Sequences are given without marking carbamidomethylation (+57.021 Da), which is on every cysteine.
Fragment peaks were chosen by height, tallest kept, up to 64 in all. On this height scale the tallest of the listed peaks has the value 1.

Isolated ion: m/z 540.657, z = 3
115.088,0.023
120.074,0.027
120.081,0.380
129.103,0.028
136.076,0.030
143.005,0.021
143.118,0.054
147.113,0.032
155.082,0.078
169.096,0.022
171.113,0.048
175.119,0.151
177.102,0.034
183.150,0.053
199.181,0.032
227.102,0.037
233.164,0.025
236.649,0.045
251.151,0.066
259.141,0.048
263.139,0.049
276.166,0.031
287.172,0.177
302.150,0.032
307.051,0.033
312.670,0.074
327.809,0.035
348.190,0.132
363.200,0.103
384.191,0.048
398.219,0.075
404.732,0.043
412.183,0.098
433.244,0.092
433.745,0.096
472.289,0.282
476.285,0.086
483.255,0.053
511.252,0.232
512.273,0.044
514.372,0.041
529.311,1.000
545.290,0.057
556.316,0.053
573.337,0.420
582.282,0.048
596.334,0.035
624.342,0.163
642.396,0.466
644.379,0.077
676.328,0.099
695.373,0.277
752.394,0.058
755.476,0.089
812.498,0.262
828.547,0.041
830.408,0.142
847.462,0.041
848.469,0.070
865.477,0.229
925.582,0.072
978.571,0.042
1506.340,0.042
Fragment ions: 175.119 y1; 276.166 y2; 472.289 y4; 236.649 y4++; 529.311 y5; 642.396 y6; 755.476 y7; 812.498 y8; 925.582 y9; 227.102 b2; 412.183 b5; 511.252 b6; 624.342 b7; 695.373 b8; 865.477 b10; 978.571 b11; 259.141 y2-NH3; 847.462 b10-H2O; 384.191 a5; 483.255 a6; 143.118 internal-AV-CO; 155.082 internal-GP; 171.113 internal-AV
Match: PEGGAVLALGLLGPVTR
Assignment confidence: 90%
Modified residues: none | Elemental formula: C73H126N20O21 | Theoretical neutral mass: 1618.9406 Da | Intensity explained: 56% | Bonds covered: 12 of 16

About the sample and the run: Origin (species): Mus musculus. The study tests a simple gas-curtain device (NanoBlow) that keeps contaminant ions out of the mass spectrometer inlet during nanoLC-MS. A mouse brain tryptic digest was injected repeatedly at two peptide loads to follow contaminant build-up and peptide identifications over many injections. Conditions of this sample: material: brain tryptic digest; dose: 100 ng peptide injected. The digesting enzyme was trypsin. Data were collected with HCD fragmentation on Q Exactive.